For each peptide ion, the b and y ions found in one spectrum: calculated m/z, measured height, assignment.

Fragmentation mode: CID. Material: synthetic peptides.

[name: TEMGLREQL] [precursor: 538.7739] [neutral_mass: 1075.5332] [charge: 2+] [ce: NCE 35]
MZ|I(rel)|Ion
975.493|6|y8
945.446|76|b8
846.450|1000|y7
817.387|140|b7
715.410|654|y6
688.345|172|b6
658.388|97|y5
545.304|272|y4
532.244|20|b5
488.250|44|y8^2+
473.227|603|b8^2+
423.729|484|y7^2+
419.159|46|b4
409.197|30|b7^2+
389.203|71|y3
362.138|119|b3
358.208|17|y6^2+
273.156|3|y4^2+
260.160|38|y2
231.098|575|b2

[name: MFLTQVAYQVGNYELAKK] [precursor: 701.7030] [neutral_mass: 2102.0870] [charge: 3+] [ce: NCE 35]
MZ|I(rel)|Ion
1312.690|2|y11
1238.624|5|b11
1181.602|3|b10
1149.626|4|y10
1082.534|5|b9
1021.568|11|y9
986.531|172|y17^2+
978.998|26|b17^2+
954.475|3|b8
922.499|55|y8
912.996|1000|y16^2+
865.478|22|y7
856.454|486|y15^2+
805.930|170|y14^2+
791.412|10|b7
751.435|11|y6
741.901|121|y13^2+
720.375|25|b6
692.367|306|y12^2+
656.848|64|y11^2+
621.307|31|b5
588.372|37|y5
575.317|13|y10^2+
511.287|12|y9^2+
493.248|24|b4
459.329|6|y4
433.243|8|y7^2+
392.200|53|b3
376.221|3|y6^2+
346.245|5|y3
294.689|1|y5^2+
279.116|84|b2
275.208|5|y2
230.168|2|y4^2+

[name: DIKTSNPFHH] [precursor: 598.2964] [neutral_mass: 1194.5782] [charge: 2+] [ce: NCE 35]
MZ|I(rel)|Ion
1080.558|1|y9
1040.516|595|b9
967.474|107|y8
903.457|89|b8
839.379|746|y7
756.389|20|b7
738.332|310|y6
659.336|145|b6
651.300|125|y5
545.293|208|b5
540.783|1000|y9^2+
537.257|448|y4
520.762|99|b9^2+
484.241|853|y8^2+
458.261|127|b4
452.232|10|b8^2+
440.204|53|y3
420.193|17|y7^2+
378.698|11|b7^2+
357.213|40|b3
330.172|5|b6^2+
326.154|6|y5^2+
293.136|48|y2
273.150|2|b5^2+
229.118|17|b2

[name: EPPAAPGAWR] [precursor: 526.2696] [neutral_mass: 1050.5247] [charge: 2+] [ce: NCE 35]
MZ|I(rel)|Ion
922.489|1|y9
877.420|2|b9
825.437|56|y8
728.384|13|y7
691.341|1|b8
657.347|124|y6
620.304|1|b7
586.310|1000|y5
563.282|1|b6
489.257|13|y4
466.230|13|b5
461.748|6|y9^2+
432.235|5|y3
413.222|444|y8^2+
395.193|4|b4
361.198|73|y2
324.155|1|b3
227.103|6|b2
175.119|14|y1